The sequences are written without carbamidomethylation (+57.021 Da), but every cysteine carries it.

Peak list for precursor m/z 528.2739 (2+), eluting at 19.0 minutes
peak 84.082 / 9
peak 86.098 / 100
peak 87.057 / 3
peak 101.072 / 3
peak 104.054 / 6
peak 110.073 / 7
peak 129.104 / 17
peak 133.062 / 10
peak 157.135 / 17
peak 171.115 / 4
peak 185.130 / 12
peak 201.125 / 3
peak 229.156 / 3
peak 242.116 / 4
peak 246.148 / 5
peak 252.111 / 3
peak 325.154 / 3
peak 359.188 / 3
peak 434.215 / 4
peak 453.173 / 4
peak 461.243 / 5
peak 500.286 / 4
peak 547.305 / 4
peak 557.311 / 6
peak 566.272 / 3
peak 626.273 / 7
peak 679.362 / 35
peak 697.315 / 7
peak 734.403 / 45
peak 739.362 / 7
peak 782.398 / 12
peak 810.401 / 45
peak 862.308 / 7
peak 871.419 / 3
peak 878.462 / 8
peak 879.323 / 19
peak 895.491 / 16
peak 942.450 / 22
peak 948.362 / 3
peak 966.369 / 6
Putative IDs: {"IADKHNMLGG": "confident"}
Modified residues: none | Calculated monoisotopic mass: 1054.5230 Da | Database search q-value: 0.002 | Protein: Glutathione S-transferase class-mu 26 kDa isozyme (P08515)
Assignments:
m/z 84.082: imm(K-NH3)
m/z 86.098: imm(L/I)
m/z 87.057: imm(N)
m/z 104.054: imm(M)
m/z 110.073: imm(H)
m/z 133.062: y2+
m/z 157.135: a2+
m/z 171.115: int(LG)
m/z 185.130: b2+
m/z 246.148: y3+
m/z 252.111: int(HN)
m/z 547.305: b5-H2O+
m/z 679.362: b6+
m/z 739.362: y7-NH3+
m/z 810.401: b7+
m/z 871.419: y8+
m/z 942.450: y9+

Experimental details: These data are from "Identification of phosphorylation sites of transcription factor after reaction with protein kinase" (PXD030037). Material from Malus domestica was analysed. In vitro kinase reaction products separated by 10% SDS-PAGE and stained with Coomassie; in-gel chymotrypsin digestion; nanoflow UPLC on an in-house C18 column (6-95% acetonitrile); Q Exactive top-20 data-dependent acquisition. The sample: extract: in-gel chymotrypsin digest. The digestion used chymotrypsin. Instrument = Q Exactive.